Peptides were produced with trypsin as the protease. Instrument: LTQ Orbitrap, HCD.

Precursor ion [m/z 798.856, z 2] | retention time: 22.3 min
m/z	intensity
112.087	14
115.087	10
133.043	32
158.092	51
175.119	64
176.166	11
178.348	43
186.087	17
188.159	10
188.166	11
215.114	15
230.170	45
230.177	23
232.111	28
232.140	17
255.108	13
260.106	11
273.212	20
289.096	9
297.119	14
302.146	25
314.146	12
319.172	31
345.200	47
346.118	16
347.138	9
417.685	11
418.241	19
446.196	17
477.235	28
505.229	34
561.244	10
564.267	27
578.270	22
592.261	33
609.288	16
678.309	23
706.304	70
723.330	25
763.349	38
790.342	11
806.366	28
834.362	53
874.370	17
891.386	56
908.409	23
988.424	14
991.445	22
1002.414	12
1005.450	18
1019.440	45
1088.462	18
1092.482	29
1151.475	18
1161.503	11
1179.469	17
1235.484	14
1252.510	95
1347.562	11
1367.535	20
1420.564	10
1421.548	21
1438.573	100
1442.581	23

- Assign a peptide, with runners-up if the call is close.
  (tmt)-DC(cam)SNQGQC(cam)VSGR
Confidence: 99%

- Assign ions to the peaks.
  112.087 immonium R-17, 133.043 immonium C(cam), 158.092 y1-17, 175.119 y1, 186.087 internal QG, 215.114 y2-17, 230.170 cleaved tag, 232.111 internal C(cam)V-28, 232.140 y2, 260.106 internal C(cam)V, 289.096 internal QC(cam), 302.146 y3-17, 314.146 internal QGQ, 319.172 y3, 345.200 b1, 346.118 internal GQC(cam), 347.138 internal C(cam)VS, 418.241 y4, 477.235 a2, 505.229 b2, 561.244 y5-17, 564.267 a3, 578.270 y5, 592.261 b3, 678.309 a4, 706.304 b4, 763.349 y7, 790.342 precursor-17^2, 806.366 a5, 834.362 b5, 891.386 b6, 988.424 y9-17, 991.445 a7, 1002.414 b7-17, 1005.450 y9, 1019.440 b7, 1092.482 y10, 1151.475 a8, 1179.469 b8, 1235.484 y11-17, 1252.510 y11, 1347.562 b10-18

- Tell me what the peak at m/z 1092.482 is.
  The signal at m/z 1092.482 is annotated y10: the last 10 residues (SNQGQCVSGR), charge 1+.

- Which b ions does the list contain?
  b1, b2, b3, b4, b5, b6, b7 and b8.